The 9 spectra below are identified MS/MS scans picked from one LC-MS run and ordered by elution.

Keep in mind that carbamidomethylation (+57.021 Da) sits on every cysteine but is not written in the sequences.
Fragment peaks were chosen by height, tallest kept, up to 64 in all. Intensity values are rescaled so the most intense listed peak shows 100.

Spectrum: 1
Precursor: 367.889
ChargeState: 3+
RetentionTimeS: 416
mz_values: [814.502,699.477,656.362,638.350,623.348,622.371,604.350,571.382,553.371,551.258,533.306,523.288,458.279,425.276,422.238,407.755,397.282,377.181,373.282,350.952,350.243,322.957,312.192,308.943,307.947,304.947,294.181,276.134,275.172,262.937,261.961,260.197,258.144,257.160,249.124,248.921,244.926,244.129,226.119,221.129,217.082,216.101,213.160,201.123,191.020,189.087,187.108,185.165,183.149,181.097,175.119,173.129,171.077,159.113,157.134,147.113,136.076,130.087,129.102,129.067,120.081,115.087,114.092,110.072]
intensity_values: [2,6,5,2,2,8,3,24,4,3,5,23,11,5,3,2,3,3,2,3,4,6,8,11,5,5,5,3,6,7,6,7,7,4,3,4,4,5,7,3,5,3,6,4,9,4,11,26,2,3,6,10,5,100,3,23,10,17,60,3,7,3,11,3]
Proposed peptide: SVTDKPTLIK (confidence 99%)
Peak labels: 147.113 -> y1 | 260.197 -> y2 | 373.282 -> y3 | 571.382 -> y5 | 699.477 -> y6 | 350.243 -> y6^2 | 814.502 -> y7 | 407.755 -> y7^2 | 458.279 -> y8^2 | 187.108 -> b2 | 129.102 -> y1-H2O | 130.087 -> y1-NH3 | 553.371 -> y5-H2O | 159.113 -> a2 | 294.181 -> internal PTL-H2O | 312.192 -> internal PTL | 425.276 -> internal PTLI

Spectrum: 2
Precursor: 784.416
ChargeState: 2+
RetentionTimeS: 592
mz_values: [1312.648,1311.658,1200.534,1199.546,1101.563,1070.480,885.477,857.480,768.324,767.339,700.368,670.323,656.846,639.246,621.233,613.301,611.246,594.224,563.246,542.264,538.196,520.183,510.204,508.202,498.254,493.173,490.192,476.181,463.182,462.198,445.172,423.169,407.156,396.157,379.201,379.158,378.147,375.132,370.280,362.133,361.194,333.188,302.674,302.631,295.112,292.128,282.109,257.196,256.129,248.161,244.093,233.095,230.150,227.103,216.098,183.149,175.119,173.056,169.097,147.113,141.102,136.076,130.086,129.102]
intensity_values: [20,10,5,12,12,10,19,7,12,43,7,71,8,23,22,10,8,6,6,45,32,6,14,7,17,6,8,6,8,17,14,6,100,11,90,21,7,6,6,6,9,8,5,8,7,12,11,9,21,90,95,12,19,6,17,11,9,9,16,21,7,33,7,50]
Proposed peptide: KKIEYSMQLNASR (confidence 90%)
Peak labels: 175.119 -> y1 | 333.188 -> y3 | 1311.658 -> y11 | 257.196 -> b2 | 370.280 -> b3 | 136.076 -> Y immonium

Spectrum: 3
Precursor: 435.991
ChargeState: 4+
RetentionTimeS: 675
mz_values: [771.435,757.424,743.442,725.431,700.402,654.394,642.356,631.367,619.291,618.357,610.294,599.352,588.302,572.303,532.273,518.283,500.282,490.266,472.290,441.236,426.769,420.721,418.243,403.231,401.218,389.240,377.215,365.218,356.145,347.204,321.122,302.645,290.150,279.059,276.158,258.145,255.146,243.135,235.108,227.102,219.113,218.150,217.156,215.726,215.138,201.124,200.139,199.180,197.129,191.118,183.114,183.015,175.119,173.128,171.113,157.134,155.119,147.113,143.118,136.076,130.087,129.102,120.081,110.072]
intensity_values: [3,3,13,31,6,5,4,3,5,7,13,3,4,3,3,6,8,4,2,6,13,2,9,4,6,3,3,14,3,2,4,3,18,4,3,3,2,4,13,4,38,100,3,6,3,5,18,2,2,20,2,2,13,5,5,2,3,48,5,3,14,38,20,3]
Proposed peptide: KKADAQPEEIIEIEK (confidence 99%)
Peak labels: 147.113 -> y1 | 276.158 -> y2 | 389.240 -> y3 | 518.283 -> y4 | 631.367 -> y5 | 129.102 -> b2^2 | 642.356 -> b6 | 130.087 -> y1-NH3 | 258.145 -> y2-H2O | 356.145 -> internal PEE

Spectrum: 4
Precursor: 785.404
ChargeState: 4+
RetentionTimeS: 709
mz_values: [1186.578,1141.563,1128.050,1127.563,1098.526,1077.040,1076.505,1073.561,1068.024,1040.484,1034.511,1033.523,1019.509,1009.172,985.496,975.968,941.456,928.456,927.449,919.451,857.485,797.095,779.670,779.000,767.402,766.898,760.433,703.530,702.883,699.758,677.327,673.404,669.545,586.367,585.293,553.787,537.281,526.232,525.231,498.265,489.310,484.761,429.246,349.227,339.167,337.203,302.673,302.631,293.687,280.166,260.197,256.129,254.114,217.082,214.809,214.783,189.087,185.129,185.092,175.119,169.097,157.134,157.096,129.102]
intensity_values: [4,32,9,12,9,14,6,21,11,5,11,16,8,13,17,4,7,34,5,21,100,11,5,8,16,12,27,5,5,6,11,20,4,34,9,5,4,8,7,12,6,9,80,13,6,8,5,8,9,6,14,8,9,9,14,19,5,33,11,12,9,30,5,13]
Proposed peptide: IASESFDGPRPARSEPASPISEPSSPSKVR (confidence 90%)
Peak labels: 175.119 -> y1 | 489.310 -> y4 | 586.367 -> y5 | 293.687 -> y5^2 | 673.404 -> y6 | 337.203 -> y6^2 | 760.433 -> y7 | 857.485 -> y8 | 429.246 -> y8^2 | 1073.561 -> y10 | 537.281 -> y10^2 | 797.095 -> y23^3 | 985.496 -> y28^3 | 1009.172 -> y29^3 | 185.129 -> b2 | 928.456 -> b18^2 | 1033.523 -> b20^2 | 1077.040 -> b21^2 | 1141.563 -> b22^2 | 484.761 -> y9-H2O^2 | 919.451 -> b18-H2O^2 | 1068.024 -> b21-H2O^2 | 157.134 -> a2 | 157.096 -> internal SP-CO | 169.097 -> internal PA | 185.092 -> internal SP | 189.087 -> internal SE-CO | 217.082 -> internal SE | 256.129 -> internal PAS

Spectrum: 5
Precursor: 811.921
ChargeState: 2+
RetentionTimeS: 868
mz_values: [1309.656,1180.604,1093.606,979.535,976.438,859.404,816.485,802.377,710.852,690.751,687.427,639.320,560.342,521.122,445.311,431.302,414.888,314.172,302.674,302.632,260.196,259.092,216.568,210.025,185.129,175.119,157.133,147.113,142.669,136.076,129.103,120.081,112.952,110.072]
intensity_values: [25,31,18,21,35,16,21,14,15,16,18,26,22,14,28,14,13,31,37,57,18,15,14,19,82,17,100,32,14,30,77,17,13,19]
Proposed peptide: ALEESNYELEGKIK (confidence 99%)
Peak labels: 147.113 -> y1 | 260.196 -> y2 | 445.311 -> y4 | 687.427 -> y6 | 816.485 -> y7 | 979.535 -> y8 | 1093.606 -> y9 | 1180.604 -> y10 | 1309.656 -> y11 | 185.129 -> b2 | 314.172 -> b3 | 129.103 -> y1-H2O | 710.852 -> y12-H2O^2 | 157.133 -> a2 | 259.092 -> internal EE | 136.076 -> Y immonium

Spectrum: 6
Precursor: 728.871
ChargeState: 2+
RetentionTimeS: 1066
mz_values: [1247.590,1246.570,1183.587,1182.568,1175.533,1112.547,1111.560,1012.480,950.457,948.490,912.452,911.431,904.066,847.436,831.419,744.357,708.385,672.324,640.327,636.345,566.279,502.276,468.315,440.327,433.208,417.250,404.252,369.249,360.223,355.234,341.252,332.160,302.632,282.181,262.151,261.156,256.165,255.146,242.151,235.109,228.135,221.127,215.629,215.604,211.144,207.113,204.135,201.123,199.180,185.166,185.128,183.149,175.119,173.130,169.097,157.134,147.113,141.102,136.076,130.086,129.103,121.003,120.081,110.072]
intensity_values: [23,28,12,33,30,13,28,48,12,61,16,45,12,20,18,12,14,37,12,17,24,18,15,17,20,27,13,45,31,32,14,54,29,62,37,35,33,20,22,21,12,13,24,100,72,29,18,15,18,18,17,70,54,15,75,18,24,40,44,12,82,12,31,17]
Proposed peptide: LPAYTGM[Oxidation]AQFVSR (confidence 99%)
Peak labels: 175.119 -> y1 | 262.151 -> y2 | 636.345 -> y5 | 911.431 -> y8 | 1012.480 -> y9 | 1175.533 -> y10 | 1246.570 -> y11 | 672.324 -> y12^2 | 211.144 -> b2 | 282.181 -> b3 | 847.436 -> y8-CH4SO | 948.490 -> y9-CH4SO | 640.327 -> y12-CH4SO^2 | 183.149 -> a2 | 332.160 -> internal PAY | 433.208 -> internal PAYT | 120.081 -> F immonium | 136.076 -> Y immonium

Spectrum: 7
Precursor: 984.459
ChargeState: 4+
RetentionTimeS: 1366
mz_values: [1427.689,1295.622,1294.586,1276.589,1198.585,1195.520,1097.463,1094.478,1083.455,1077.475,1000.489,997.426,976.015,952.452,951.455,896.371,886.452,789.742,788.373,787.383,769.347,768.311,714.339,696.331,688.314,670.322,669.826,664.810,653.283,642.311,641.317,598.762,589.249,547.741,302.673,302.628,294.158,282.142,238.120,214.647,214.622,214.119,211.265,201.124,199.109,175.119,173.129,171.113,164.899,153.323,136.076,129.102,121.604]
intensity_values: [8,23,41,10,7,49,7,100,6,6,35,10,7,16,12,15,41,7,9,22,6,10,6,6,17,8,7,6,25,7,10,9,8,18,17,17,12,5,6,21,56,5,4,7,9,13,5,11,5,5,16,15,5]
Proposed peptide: KEDTDVVVNPTTGAVDEYGYSAETVVTPTGADGEYER (confidence 90%)
Peak labels: 175.119 -> y1 | 653.283 -> y5 | 768.311 -> y6 | 896.371 -> y8 | 997.426 -> y9 | 1094.478 -> y10 | 547.741 -> y10^2 | 1195.520 -> y11 | 1294.586 -> y12 | 589.249 -> b5 | 688.314 -> b6 | 787.383 -> b7 | 886.452 -> b8 | 1000.489 -> b9 | 1198.585 -> b11 | 1427.689 -> b14 | 1276.589 -> y12-H2O | 641.317 -> b12-H2O^2 | 669.826 -> b13-H2O^2 | 670.322 -> b13-NH3^2 | 171.113 -> internal AV | 173.129 -> internal TV-CO | 199.109 -> internal PT | 201.124 -> internal TV | 214.119 -> internal VN | 136.076 -> Y immonium

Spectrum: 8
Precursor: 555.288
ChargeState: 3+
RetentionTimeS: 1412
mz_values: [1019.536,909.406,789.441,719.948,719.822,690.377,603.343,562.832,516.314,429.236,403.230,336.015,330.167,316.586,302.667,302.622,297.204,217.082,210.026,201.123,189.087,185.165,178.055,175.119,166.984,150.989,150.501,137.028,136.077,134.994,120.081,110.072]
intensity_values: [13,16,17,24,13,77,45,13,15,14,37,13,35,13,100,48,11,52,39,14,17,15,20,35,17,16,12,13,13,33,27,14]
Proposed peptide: TDLVSETEVSSLVER (confidence 99%)
Peak labels: 175.119 -> y1 | 403.230 -> y3 | 516.314 -> y4 | 603.343 -> y5 | 690.377 -> y6 | 789.441 -> y7 | 1019.536 -> y9 | 217.082 -> b2 | 330.167 -> b3 | 429.236 -> b4 | 189.087 -> a2 | 201.123 -> internal SL

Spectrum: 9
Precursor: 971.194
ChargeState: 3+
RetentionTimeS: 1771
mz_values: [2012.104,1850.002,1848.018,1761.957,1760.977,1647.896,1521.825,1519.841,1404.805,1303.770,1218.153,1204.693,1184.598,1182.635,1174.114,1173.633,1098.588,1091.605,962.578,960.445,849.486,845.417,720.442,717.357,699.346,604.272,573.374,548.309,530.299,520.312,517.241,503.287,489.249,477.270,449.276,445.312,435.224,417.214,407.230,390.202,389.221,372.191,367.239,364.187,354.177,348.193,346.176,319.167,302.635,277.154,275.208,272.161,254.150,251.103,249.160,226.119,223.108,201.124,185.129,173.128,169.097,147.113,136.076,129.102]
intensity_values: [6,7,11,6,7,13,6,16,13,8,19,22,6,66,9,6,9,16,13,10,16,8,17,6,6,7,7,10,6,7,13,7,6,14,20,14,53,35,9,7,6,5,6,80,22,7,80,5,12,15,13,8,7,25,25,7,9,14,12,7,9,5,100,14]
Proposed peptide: ISYIAPAGQYSLQDTVLELEFQGIKK (confidence 99%)
Peak labels: 147.113 -> y1 | 275.208 -> y2 | 445.312 -> y4 | 573.374 -> y5 | 720.442 -> y6 | 849.486 -> y7 | 962.578 -> y8 | 1091.605 -> y9 | 1204.693 -> y10 | 1303.770 -> y11 | 1404.805 -> y12 | 1519.841 -> y13 | 1647.896 -> y14 | 1760.977 -> y15 | 1848.018 -> y16 | 1098.588 -> y19^2 | 1182.635 -> y21^2 | 1218.153 -> y22^2 | 201.124 -> b2 | 364.187 -> b3 | 477.270 -> b4 | 548.309 -> b5 | 129.102 -> y1-H2O | 1173.633 -> y21-H2O^2 | 1174.114 -> y21-NH3^2 | 346.176 -> b3-H2O | 530.299 -> b5-H2O | 173.128 -> a2 | 449.276 -> a4 | 520.312 -> a5 | 169.097 -> internal AP | 185.129 -> internal IA | 223.108 -> internal SY-CO | 226.119 -> internal PAG | 249.160 -> internal YI-CO | 251.103 -> internal SY | 277.154 -> internal YI | 348.193 -> internal YIA | 354.177 -> internal PAGQ | 372.191 -> internal LEF-H2O | 390.202 -> internal LEF | 435.224 -> internal SYIA | 517.241 -> internal PAGQY | 604.272 -> internal PAGQYS | 136.076 -> Y immonium

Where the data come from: Taxonomy: Brachypodium distachyon. Recorded for this sample: material: leaf; health: healthy; extract: co-immunoprecipitation eluate, in-gel trypsin digest. Cleavage enzyme: trypsin. MS instrument: Q Exactive HF | fragmentation: HCD.